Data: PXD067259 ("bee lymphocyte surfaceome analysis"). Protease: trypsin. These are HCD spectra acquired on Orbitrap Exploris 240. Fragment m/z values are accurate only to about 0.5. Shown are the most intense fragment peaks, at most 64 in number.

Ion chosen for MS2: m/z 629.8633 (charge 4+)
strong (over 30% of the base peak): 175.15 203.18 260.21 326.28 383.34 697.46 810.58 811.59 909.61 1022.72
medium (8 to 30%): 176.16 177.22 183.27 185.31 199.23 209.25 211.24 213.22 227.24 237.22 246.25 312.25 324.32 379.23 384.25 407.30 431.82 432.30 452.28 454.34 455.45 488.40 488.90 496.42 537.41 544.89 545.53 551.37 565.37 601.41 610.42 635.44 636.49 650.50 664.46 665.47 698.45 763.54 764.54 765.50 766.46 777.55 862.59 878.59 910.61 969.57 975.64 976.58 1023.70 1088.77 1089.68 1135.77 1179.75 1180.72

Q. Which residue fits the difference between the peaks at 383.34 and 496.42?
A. Gap 113.08: leucine or isoleucine (L/I), residue mass 113.08.

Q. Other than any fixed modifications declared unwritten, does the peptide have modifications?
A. Nope.

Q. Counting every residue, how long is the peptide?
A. Residue count: 23.

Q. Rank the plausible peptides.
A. AMGFPLDKPVDPLLLVLSNIHVK - 99%

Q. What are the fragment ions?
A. 175.15 -> a2+, 203.18 -> b2+, 246.25 -> y2+, 260.21 -> b3+, 379.23 -> a4+, 383.34 -> y3+, 384.25 -> y3+ M+1, 407.30 -> b4+, 496.42 -> y4+, 610.42 -> y5+, 697.46 -> y6+, 698.45 -> y6+ M+1, 810.58 -> y7+, 811.59 -> y7+ M+1, 909.61 -> y8+, 1022.72 -> y9+, 1023.70 -> y9+ M+1, 1135.77 -> y10+